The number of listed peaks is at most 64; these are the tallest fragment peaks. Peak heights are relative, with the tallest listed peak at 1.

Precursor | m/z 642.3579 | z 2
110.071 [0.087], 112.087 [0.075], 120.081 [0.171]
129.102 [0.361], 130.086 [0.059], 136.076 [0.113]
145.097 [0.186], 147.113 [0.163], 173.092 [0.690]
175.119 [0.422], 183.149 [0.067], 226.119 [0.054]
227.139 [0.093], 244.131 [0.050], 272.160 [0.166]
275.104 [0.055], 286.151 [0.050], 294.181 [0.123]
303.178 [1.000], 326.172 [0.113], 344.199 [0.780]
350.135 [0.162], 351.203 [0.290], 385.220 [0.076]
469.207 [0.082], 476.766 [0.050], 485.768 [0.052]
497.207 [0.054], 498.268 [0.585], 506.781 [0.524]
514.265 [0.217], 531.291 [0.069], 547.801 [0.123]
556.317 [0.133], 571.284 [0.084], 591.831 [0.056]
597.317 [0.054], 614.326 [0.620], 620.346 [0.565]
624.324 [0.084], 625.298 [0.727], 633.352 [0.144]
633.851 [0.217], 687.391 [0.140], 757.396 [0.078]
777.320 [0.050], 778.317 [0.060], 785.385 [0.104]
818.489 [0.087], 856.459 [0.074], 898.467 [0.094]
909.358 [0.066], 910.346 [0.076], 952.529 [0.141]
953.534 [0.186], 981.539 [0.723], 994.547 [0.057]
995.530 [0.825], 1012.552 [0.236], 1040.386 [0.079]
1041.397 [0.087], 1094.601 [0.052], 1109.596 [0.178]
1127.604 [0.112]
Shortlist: {"TAVPLDRVEQR": "99%"}
PTMs: none
Error: +1.5 ppm
Intensity explained: 62%
Bond coverage: 7 of 10
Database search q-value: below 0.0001
Protein match: Modulator of DNA gyrase (MMP1525, Q6LX28)
Protein positions: 394-404
Taxon: Methanococcus maripaludis
Neutral mass: 1282.701 Da
Peak identities: 175.119 [y1 +R]; 303.178 [y2 +Q]; 531.291 [y4 +VE]; 687.391 [y5 +R]; 344.199 [y5++]; 1012.552 [y8 +PLD]; 506.781 [y8++]; 556.317 [y9++ +V]; 591.831 [y10++ +A]; 173.092 [b2 +TA]; 272.160 [b3 +V]; 981.539 [b9]; 1109.596 [b10 +Q]; 286.151 [y2-NH3]; 514.265 [y4-NH3]; 785.385 [y6-NH3]; 898.467 [y7-NH3]; 994.547 [y8-H2O]; 995.530 [y8-NH3]; 498.268 [y8-NH3++]; 1094.601 [y9-NH3]; 547.801 [y9-NH3++]; 351.203 [b4-H2O]; 145.097 [a2]; 633.352 [precursor-H2O++]; 633.851 [precursor-NH3++]; 326.172 [int PLD]; 385.220 [int LDR]; 112.087 [immonium R-NH3]

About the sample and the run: The study's record names Nitratidesulfovibrio vulgaris str. Hildenborough and Methanococcus maripaludis S2. Recorded for this sample: treatment: monoculture; material: whole cells; medium: CCMA medium, anaerobic, 37 °C; time: stationary phase. Digestion enzyme: trypsin. These are HCD spectra acquired on Orbitrap Exploris 480.